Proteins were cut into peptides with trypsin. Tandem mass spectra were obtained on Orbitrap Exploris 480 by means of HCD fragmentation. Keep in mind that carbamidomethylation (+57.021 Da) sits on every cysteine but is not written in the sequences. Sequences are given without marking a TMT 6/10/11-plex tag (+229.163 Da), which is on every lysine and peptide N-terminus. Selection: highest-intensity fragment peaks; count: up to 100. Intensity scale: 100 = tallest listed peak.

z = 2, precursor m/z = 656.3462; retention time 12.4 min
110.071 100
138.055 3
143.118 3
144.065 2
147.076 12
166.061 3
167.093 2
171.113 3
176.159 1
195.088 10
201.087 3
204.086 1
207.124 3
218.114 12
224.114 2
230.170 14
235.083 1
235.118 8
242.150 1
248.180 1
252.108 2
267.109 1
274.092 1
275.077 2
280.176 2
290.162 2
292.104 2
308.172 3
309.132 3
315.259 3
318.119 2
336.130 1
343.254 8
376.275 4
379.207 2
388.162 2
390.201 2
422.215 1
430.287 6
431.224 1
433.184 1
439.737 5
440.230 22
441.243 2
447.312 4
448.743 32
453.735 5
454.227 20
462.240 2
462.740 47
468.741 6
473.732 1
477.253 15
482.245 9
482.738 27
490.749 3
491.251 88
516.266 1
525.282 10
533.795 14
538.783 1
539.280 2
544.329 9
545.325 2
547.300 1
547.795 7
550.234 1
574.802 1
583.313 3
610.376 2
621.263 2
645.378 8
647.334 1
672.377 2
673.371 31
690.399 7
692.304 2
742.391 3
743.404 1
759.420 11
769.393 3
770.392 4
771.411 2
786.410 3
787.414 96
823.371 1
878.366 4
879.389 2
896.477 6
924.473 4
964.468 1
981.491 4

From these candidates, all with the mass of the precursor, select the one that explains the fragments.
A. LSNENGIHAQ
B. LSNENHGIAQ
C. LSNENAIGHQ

Pick B, LSNENHGIAQ. Matches (b and y ions) = 10 for A, 14 for B and 8 for C.

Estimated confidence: 0.99
Fragment assignments:
- imm(H), 110.071
- GI-CO internal, 143.118
- y1, 147.076
- HG-CO internal, 167.093
- GI internal, 171.113
- HG internal, 195.088
- y2-NH3, 201.087
- y2, 218.114
- NH-CO internal, 224.114
- whole tag, 230.170
- GIA internal, 242.150
- NH internal, 252.108
- HGI internal, 308.172
- NHG internal, 309.132
- a1, 315.259
- b1, 343.254
- HGIA internal, 379.207
- NHGI internal, 422.215
- b2, 430.287
- b6-H2O^2+, 453.735
- b6-NH3^2+, 454.227
- b6^2+, 462.740
- b7-H2O^2+, 482.245
- b7-NH3^2+, 482.738
- b7^2+, 491.251
- y5, 525.282
- b8-H2O^2+, 538.783
- b8-NH3^2+, 539.280
- b3, 544.329
- b8^2+, 547.795
- b9-NH3^2+, 574.802
- b9^2+, 583.313
- a4, 645.378
- b4, 673.371
- a5, 759.420
- b5-NH3, 770.392
- b5, 787.414
- a6, 896.477
- b6, 924.473
- b7-NH3, 964.468
- b7, 981.491